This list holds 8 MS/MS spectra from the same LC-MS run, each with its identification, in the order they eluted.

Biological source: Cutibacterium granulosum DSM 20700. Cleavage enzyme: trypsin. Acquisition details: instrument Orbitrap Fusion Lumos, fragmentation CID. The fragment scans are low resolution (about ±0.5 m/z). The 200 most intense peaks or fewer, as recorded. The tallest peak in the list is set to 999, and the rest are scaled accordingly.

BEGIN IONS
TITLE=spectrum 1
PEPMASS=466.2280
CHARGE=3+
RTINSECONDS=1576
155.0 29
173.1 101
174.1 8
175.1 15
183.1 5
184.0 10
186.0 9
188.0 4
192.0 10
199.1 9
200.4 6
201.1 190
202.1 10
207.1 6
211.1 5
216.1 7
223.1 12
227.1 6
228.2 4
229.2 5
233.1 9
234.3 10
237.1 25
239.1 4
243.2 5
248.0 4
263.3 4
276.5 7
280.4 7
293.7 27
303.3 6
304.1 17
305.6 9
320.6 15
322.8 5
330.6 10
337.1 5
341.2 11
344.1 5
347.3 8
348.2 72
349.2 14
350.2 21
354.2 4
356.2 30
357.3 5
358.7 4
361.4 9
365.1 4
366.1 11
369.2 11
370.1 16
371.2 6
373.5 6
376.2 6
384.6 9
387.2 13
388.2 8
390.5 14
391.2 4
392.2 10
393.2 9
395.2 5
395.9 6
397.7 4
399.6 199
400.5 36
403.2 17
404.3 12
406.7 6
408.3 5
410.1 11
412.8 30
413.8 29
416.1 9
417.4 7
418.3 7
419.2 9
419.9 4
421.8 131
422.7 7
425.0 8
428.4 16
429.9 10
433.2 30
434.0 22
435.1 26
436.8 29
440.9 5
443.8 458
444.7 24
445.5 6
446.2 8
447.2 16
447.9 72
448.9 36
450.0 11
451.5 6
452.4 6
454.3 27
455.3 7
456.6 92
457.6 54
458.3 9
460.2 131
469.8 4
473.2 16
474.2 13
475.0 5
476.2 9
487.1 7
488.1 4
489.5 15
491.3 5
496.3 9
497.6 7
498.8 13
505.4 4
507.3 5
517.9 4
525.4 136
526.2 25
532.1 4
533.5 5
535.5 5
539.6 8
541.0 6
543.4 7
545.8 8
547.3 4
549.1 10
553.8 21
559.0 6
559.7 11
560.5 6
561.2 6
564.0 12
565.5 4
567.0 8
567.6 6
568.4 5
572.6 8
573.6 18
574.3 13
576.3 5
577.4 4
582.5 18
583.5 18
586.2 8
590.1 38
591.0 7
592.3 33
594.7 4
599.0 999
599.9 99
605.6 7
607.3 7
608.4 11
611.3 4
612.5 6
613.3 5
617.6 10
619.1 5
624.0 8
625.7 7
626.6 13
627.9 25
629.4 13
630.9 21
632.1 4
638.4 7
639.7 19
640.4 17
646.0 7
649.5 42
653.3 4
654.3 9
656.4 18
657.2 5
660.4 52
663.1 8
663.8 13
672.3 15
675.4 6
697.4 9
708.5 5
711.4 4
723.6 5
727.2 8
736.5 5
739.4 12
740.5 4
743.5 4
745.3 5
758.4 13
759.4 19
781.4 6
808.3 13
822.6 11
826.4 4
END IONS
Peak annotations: 599.0: y(9)++ | 399.6: y(9)+++ | 201.1: b(2) | 348.2: b(3) | 173.1: a(2) | 525.4: y(4) or y(8)++
Ranked matches:
  AEFIYTM[Oxidation]HNVR, probability 95%
Species: Cutibacterium granulosum
Precursor neutral mass: 1395.662 Da
Stretches of unproven order: A1-E2, I4-R11

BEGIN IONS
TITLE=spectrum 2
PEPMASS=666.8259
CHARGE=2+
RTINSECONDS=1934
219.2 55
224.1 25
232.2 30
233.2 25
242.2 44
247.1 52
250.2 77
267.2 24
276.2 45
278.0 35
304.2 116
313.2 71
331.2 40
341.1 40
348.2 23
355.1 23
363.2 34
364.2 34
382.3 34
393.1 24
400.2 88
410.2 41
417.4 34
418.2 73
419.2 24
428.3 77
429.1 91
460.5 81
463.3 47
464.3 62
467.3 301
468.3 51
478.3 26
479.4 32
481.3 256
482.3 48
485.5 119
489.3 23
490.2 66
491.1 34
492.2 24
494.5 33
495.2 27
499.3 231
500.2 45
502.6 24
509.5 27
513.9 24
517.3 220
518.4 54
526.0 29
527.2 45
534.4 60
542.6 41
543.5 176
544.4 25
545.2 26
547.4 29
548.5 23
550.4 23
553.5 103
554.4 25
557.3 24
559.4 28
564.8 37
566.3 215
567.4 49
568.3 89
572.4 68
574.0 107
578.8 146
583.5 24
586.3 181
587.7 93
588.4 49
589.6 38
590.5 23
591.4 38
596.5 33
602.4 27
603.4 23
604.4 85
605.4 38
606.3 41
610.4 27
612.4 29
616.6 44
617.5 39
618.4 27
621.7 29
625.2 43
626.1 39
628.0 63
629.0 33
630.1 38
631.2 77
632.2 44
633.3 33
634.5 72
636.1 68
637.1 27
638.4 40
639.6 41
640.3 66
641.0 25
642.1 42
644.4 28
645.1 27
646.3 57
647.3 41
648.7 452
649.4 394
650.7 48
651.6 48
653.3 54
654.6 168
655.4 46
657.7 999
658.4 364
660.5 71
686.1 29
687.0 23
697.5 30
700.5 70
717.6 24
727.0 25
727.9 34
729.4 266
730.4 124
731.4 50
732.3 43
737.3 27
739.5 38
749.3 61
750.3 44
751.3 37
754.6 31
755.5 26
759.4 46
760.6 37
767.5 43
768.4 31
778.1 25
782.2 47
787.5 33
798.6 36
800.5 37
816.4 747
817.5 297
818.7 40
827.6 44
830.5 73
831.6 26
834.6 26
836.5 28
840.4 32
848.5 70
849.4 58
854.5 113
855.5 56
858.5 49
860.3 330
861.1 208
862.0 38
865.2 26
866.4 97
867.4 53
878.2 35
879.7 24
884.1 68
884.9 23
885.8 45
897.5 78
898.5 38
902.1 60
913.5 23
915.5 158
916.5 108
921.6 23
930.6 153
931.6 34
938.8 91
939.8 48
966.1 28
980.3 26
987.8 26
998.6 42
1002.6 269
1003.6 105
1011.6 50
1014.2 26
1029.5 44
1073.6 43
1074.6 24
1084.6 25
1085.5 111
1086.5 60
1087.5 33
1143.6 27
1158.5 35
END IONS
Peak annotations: 304.2: y(2) | 467.3: y(3) | 566.3: y(4) | 729.4: y(5) | 816.4: y(6) | 915.5: y(7) | 1002.6: y(8) | 331.2: b(4) | 418.2: b(5) | 517.3: b(6) | 604.4: b(7) | 767.5: b(8) | 866.4: b(9) | 897.5: y(7)-H2O | 578.8: y(10)-H2O++ | 242.2: b(3)-H2O | 313.2: b(4)-H2O | 400.2: b(5)-H2O | 499.3: b(6)-H2O | 586.3: b(7)-H2O | 749.3: b(8)-H2O | 848.5: b(9)-H2O | 657.7: parent-H2O++ | 419.2: b(5) M+1 | 468.3: y(3) M+1 | 500.2: b(6)-H2O M+1 | 518.4: b(6) M+1 | 567.4: y(4) M+1 | 605.4: b(7) M+1 | 730.4: y(5) M+1 | 817.5: y(6) M+1 | 867.4: b(9) M+1 | 916.5: y(7) M+1 | 1003.6: y(8) M+1
Ranked matches:
  GTTASVSYVYER, probability 99%
Precursor neutral mass: 1331.637 Da
Stretches of unproven order: G1-A4, E11-R12

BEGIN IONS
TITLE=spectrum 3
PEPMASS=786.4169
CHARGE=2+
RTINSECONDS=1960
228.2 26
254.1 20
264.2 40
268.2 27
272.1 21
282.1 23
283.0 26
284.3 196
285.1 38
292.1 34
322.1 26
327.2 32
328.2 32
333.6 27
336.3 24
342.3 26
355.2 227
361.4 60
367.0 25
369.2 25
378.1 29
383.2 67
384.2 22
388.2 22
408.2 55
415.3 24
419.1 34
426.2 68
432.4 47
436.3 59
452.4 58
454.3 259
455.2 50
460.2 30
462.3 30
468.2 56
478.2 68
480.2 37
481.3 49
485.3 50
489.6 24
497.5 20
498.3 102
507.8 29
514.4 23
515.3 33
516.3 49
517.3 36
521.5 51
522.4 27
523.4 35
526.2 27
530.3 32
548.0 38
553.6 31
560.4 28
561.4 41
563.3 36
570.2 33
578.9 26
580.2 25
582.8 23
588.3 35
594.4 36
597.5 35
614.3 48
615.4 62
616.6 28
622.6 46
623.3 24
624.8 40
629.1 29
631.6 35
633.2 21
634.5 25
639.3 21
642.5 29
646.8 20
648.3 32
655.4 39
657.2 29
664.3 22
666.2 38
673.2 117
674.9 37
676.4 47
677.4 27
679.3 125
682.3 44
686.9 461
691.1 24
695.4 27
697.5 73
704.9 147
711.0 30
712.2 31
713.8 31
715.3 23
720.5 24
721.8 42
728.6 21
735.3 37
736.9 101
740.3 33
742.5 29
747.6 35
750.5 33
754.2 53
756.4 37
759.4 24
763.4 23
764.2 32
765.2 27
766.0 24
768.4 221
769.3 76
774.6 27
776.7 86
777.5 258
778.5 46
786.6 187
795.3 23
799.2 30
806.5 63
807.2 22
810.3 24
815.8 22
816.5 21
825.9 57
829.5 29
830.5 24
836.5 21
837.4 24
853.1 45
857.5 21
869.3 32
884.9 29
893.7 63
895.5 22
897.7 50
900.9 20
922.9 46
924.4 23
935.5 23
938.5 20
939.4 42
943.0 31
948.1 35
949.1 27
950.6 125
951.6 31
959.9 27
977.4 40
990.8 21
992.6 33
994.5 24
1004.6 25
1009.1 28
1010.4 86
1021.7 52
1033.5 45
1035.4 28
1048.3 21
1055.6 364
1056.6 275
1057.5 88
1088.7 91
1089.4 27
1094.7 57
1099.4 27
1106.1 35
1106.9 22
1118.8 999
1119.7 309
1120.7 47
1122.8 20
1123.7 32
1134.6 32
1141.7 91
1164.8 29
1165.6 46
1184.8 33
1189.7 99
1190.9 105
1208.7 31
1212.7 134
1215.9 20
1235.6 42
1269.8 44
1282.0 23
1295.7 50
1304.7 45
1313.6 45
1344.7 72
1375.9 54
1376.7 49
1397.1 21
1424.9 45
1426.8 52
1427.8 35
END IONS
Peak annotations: 634.5: y(6) | 806.5: y(8) | 950.6: y(10) | 1118.8: y(12) | 1189.7: y(13) | 1304.7: y(14) | 736.9: y(16)++ | 268.2: b(3) | 383.2: b(4) | 454.3: b(5) | 679.3: b(8) | 837.4: b(10) | 938.5: b(11) | 436.3: b(5)-H2O | 355.2: a(4) | 777.5: parent-H2O++ | 384.2: b(4) M+1 | 455.2: b(5) M+1 | 951.6: y(10) M+1 | 1119.7: y(12) M+1
Ranked matches:
  VPADAPAGSATISTSVK, probability 99%
Precursor neutral mass: 1570.819 Da
Stretches of unproven order: P2-A3, P6-A7, I12-K17

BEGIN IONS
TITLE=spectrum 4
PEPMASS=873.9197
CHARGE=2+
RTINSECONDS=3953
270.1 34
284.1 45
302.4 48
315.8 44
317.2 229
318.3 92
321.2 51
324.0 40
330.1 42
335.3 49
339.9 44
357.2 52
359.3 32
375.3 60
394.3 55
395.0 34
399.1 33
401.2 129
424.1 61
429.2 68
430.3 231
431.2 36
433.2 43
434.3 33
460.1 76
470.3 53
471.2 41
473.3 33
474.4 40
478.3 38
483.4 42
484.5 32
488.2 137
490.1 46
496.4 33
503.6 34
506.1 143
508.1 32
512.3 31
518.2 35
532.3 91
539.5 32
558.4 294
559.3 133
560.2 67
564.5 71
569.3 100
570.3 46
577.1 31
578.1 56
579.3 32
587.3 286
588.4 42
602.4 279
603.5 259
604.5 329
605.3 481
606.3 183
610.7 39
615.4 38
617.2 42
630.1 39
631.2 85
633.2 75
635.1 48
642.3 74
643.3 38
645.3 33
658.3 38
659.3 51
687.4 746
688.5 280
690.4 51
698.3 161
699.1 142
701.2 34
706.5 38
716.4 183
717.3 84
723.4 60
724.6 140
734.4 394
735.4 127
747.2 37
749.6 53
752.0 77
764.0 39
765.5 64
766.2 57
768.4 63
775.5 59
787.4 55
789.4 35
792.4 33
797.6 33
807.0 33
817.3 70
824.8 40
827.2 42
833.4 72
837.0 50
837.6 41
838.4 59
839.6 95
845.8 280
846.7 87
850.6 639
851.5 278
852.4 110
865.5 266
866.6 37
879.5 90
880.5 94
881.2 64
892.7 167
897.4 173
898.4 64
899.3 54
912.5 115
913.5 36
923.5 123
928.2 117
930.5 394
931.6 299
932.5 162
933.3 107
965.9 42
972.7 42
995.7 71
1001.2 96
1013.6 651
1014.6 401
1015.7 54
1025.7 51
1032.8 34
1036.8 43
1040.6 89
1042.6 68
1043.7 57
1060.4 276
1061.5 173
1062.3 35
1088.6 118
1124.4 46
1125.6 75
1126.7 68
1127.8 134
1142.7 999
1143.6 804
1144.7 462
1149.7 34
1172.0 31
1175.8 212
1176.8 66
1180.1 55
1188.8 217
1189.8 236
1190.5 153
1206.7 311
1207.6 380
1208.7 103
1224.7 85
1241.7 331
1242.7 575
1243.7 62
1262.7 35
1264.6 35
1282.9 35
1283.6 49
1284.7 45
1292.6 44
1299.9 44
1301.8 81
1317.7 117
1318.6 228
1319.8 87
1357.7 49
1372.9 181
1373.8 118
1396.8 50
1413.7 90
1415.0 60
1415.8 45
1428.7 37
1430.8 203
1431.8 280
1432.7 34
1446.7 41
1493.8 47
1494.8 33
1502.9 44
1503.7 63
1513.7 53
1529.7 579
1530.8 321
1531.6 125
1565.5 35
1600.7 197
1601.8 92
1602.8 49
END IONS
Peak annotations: 317.2: y(3) | 430.3: y(4) | 558.4: y(5) | 687.4: y(6) | 850.6: y(7) | 1013.6: y(8) | 1142.7: y(9) | 1241.7: y(10) | 375.3: b(4) | 506.1: b(5) | 605.3: b(6) | 734.4: b(7) | 897.4: b(8) | 1060.4: b(9) | 1317.7: b(11) | 1430.8: b(12) | 1529.7: b(13) | 1600.7: b(14) | 995.7: y(8)-H2O | 1125.6: y(9)-NH3 | 357.2: b(4)-H2O | 488.2: b(5)-H2O | 587.3: b(6)-H2O | 716.4: b(7)-H2O | 1042.6: b(9)-H2O | 1413.7: b(12)-NH3 | 478.3: a(5) | 431.2: y(4) M+1 | 559.3: y(5) M+1 | 588.4: b(6)-H2O M+1 | 606.3: b(6) M+1 | 688.5: y(6) M+1 | 717.3: b(7)-H2O M+1 | 735.4: b(7) M+1 | 851.5: y(7) M+1 | 898.4: b(8) M+1 | 1014.6: y(8) M+1 | 1043.7: b(9)-H2O M+1 | 1061.5: b(9) M+1 | 1126.7: y(9)-NH3 M+1 | 1143.6: y(9) M+1 | 1530.8: b(13) M+1 | 1601.8: b(14) M+1
Ranked matches:
  SSAEMVEYYEQLVAK, probability 99%
Species: Cutibacterium granulosum
Precursor neutral mass: 1745.825 Da
Stretches of unproven order: S1-E4

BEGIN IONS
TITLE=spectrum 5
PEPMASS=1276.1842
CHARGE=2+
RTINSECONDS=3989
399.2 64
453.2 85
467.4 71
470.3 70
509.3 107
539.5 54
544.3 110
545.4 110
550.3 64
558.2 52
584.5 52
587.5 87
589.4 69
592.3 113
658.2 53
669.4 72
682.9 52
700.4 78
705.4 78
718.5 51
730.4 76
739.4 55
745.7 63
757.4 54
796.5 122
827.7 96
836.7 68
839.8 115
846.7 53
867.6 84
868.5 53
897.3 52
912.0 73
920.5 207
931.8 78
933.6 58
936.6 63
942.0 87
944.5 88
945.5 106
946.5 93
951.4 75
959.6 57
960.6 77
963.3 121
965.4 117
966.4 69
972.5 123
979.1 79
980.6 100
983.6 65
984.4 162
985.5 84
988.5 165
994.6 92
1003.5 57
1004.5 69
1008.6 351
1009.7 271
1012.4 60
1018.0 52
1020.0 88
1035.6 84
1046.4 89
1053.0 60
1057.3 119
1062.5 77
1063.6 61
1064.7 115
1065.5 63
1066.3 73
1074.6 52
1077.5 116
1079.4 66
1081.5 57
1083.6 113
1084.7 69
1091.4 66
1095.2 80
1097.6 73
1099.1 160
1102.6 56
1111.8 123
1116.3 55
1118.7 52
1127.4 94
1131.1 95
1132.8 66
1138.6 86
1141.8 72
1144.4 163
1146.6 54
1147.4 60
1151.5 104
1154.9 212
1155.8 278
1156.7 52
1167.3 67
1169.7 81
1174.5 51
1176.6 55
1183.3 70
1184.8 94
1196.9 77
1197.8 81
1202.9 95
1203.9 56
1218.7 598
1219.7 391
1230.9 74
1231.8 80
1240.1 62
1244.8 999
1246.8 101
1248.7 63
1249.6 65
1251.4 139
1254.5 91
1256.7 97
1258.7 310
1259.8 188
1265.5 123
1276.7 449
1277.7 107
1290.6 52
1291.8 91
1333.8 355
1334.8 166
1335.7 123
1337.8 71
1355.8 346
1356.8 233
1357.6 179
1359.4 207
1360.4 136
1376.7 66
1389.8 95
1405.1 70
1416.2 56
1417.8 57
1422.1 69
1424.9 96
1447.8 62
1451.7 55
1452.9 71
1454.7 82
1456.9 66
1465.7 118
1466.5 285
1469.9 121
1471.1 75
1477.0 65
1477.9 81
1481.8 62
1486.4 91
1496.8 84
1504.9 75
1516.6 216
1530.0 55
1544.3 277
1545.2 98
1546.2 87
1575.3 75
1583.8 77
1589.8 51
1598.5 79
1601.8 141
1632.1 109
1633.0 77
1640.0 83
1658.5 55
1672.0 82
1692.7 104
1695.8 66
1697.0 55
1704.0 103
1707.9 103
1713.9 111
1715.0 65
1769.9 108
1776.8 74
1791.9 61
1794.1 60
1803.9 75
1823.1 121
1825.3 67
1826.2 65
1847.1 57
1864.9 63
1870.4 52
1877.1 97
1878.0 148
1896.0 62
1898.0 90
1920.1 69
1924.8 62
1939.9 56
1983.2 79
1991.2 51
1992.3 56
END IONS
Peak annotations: 509.3: y(4) | 1008.6: y(9) | 1218.7: y(11) | 1355.8: y(12) | 1983.2: y(19) | 399.2: b(4) | 1083.6: b(12) | 1333.8: b(14) | 1337.8: y(12)-H2O | 470.3: a(5) | 1009.7: y(9) M+1 | 1084.7: b(12) M+1 | 1219.7: y(11) M+1 | 1334.8: b(14) M+1 | 1356.8: y(12) M+1
Ranked matches:
  ADIVVAGGTEAVIHPLPLAAFSQM[Oxidation]K, probability 90%
Precursor neutral mass: 2550.354 Da
Stretches of unproven order: A1-V4, V5-A6, G7-V12, P15-L16, P17-F21, S22-K25

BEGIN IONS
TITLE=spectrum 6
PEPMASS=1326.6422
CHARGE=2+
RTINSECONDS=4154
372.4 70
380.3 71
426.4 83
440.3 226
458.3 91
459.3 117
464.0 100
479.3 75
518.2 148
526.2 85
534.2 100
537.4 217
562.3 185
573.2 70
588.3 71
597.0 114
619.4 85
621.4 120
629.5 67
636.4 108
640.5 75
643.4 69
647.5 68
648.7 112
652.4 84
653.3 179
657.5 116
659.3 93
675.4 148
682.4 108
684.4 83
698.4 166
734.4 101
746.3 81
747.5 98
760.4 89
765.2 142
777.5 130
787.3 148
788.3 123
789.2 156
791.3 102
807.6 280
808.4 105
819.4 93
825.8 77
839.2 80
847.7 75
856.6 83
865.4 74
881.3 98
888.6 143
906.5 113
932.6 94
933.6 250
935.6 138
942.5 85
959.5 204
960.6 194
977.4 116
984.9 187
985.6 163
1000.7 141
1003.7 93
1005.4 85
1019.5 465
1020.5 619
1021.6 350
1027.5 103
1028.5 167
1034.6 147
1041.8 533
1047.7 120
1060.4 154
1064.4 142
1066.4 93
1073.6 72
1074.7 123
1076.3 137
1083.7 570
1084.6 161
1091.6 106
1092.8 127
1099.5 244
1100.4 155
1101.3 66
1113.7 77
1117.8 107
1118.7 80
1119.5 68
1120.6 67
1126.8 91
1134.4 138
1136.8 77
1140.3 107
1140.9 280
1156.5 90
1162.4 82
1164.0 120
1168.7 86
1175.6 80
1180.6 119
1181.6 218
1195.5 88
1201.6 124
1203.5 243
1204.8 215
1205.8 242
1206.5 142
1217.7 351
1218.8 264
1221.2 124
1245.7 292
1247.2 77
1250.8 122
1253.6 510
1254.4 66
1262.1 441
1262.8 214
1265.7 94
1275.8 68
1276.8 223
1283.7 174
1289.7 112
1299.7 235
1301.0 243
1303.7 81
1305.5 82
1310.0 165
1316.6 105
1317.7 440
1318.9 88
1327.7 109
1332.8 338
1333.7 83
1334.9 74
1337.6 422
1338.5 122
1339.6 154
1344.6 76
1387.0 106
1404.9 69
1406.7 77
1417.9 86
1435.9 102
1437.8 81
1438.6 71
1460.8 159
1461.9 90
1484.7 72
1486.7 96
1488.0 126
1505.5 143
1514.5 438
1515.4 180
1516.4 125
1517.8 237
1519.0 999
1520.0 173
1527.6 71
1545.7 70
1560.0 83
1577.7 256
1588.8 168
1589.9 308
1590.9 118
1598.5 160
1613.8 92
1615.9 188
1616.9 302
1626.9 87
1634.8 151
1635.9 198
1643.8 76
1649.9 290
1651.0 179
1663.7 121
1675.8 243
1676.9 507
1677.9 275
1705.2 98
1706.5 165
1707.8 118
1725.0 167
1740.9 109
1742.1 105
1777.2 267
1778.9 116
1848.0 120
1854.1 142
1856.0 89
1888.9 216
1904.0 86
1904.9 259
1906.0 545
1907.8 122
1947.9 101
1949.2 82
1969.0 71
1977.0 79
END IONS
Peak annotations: 458.3: y(4) | 621.4: y(5) | 807.6: y(7) | 1019.5: y(9) | 1217.7: y(11) | 1460.8: y(14) | 1517.8: y(15) | 1588.8: y(16) | 1675.8: y(17) | 1848.0: y(19) | 1904.9: y(20) | 562.3: b(5) | 977.4: b(9) | 372.4: b(3)-H2O | 959.5: b(9)-H2O | 1303.7: b(13)-H2O | 1615.9: b(17)-H2O | 777.5: a(7) | 1317.7: parent-H2O++ | 1218.8: y(11) M+1 | 1461.9: y(14) M+1
Ranked matches:
  FEIATWGATSAGEGGPTPDEGYLVVK, probability 90%
Precursor neutral mass: 2651.270 Da
Stretches of unproven order: F1-T5, A8-T9, E13-G15, P16-T17, P18-D19, E20-G21, L23-K26

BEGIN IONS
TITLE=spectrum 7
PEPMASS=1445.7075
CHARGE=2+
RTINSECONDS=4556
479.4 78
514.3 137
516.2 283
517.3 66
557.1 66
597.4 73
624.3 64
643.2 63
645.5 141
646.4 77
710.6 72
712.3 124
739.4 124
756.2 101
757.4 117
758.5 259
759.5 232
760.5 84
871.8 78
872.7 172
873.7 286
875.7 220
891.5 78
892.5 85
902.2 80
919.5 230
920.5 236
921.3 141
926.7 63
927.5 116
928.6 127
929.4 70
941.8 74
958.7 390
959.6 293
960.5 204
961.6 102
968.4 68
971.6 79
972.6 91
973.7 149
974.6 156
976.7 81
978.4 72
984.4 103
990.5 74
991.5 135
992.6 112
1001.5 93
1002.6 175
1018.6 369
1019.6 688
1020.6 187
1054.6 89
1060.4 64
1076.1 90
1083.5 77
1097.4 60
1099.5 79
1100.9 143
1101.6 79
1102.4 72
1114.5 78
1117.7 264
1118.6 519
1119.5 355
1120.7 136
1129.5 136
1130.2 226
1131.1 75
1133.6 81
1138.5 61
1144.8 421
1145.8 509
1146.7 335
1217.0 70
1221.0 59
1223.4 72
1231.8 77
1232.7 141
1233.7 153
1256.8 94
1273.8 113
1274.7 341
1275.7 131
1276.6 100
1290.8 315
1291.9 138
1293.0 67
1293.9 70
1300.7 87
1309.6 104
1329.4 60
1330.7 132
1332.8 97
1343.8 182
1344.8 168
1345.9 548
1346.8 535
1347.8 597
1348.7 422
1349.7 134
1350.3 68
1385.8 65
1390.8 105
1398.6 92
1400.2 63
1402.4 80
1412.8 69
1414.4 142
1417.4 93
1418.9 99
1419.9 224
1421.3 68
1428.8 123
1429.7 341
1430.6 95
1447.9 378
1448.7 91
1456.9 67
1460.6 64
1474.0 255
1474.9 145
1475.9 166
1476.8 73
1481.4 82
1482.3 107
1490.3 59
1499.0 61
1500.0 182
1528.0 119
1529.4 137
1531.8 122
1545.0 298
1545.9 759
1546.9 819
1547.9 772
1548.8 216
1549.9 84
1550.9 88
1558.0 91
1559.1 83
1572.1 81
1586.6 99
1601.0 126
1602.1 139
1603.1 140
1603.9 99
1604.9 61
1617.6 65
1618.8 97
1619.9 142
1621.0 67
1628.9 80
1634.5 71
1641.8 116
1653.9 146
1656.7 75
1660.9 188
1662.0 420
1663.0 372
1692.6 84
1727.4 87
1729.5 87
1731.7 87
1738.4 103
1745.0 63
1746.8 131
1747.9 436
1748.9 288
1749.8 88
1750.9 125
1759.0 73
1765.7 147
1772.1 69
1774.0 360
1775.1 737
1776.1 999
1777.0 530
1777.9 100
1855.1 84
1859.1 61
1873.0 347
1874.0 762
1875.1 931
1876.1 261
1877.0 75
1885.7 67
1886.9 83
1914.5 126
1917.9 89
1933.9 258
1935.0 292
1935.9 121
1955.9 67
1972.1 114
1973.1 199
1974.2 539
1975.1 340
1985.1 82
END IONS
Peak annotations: 645.5: y(5) | 758.5: y(6) | 871.8: y(7) | 958.7: y(8) | 1144.8: y(9) | 1273.8: y(10) | 1344.8: y(11) | 1474.0: y(12) | 1545.0: y(13) | 1774.0: y(15) | 1873.0: y(16) | 1972.1: y(17) | 514.3: b(5) | 919.5: b(8) | 1018.6: b(9) | 1117.7: b(10) | 1231.8: b(11) | 1546.9: b(14) | 1746.8: b(16) | 1456.9: y(12)-NH3 | 739.4: b(7)-NH3 | 891.5: a(8) | 990.5: a(9) | 646.4: y(5) M+1 | 959.6: y(8) M+1 | 1474.9: y(12) M+1 | 1547.9: b(14) M+1
Ranked matches:
  ATGHFQNYVVNDAEAEWSILELLDR, probability 99%
Precursor neutral mass: 2889.400 Da
Stretches of unproven order: A1-F5, Q6-Y8, E21-R25

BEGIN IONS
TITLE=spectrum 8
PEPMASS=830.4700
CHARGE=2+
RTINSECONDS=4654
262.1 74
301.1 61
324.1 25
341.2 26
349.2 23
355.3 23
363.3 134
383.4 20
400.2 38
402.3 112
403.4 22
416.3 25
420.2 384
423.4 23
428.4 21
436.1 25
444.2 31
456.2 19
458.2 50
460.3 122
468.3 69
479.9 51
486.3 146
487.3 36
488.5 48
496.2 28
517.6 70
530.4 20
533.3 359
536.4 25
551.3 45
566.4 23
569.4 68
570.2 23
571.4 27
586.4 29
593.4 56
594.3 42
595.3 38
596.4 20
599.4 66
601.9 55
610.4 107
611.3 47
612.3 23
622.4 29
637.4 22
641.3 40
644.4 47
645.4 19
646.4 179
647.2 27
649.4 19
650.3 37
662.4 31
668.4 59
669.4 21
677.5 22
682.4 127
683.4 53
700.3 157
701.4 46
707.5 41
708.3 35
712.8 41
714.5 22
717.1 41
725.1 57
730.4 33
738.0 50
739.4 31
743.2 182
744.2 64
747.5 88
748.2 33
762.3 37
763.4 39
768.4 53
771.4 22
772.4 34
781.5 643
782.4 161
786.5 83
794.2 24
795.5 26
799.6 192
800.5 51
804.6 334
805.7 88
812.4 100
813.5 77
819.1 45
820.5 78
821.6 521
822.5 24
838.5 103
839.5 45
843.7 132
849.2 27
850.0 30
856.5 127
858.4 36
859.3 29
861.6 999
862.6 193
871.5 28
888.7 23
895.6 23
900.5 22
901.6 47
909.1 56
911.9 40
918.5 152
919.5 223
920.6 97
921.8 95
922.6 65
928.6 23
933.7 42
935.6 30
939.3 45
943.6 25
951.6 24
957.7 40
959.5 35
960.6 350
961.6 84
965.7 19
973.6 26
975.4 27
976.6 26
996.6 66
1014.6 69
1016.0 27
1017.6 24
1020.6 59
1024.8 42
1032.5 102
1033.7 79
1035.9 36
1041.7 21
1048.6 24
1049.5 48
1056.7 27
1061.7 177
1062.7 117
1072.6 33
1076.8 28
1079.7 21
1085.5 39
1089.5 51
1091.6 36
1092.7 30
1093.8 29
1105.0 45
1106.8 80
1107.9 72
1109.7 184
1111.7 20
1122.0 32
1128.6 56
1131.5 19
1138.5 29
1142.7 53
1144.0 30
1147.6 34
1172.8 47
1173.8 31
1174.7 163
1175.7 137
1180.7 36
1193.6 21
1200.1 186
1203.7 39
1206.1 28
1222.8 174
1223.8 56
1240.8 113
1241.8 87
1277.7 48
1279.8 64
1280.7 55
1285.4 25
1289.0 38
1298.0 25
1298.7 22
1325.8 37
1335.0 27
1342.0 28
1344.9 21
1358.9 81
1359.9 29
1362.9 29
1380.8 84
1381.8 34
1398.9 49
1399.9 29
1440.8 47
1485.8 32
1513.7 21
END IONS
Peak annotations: 363.3: y(3) | 420.2: y(4) | 533.3: y(5) | 646.4: y(6) | 747.5: y(7) | 804.6: y(8) | 861.6: y(9) | 960.6: y(10) | 1061.7: y(11) | 1174.7: y(12) | 1344.9: y(14) | 486.3: b(5) | 599.4: b(6) | 700.3: b(7) | 799.6: b(8) | 856.5: b(9) | 1014.6: b(11) | 1240.8: b(13) | 1398.9: b(15) | 1485.8: b(16) | 402.3: y(4)-H2O | 786.5: y(8)-H2O | 355.3: b(4)-H2O | 468.3: b(5)-H2O | 682.4: b(7)-H2O | 781.5: b(8)-H2O | 838.5: b(9)-H2O | 996.6: b(11)-H2O | 1109.7: b(12)-H2O | 1222.8: b(13)-H2O | 1279.8: b(14)-H2O | 1380.8: b(15)-H2O | 571.4: a(6) | 821.6: parent-H2O++ | 403.4: y(4)-H2O M+1 | 487.3: b(5) M+1 | 647.2: y(6) M+1 | 683.4: b(7)-H2O M+1 | 701.4: b(7) M+1 | 782.4: b(8)-H2O M+1 | 800.5: b(8) M+1 | 805.7: y(8) M+1 | 839.5: b(9)-H2O M+1 | 862.6: y(9) M+1 | 961.6: y(10) M+1 | 1062.7: y(11) M+1 | 1175.7: y(12) M+1 | 1223.8: b(13)-H2O M+1 | 1241.8: b(13) M+1 | 1280.7: b(14)-H2O M+1 | 1381.8: b(15)-H2O M+1 | 1399.9: b(15) M+1
Ranked matches:
  DLSGILTVGGTILGTSR, probability 99%
Species: Cutibacterium granulosum
Precursor neutral mass: 1658.925 Da
Stretches of unproven order: D1-S3, G4-I5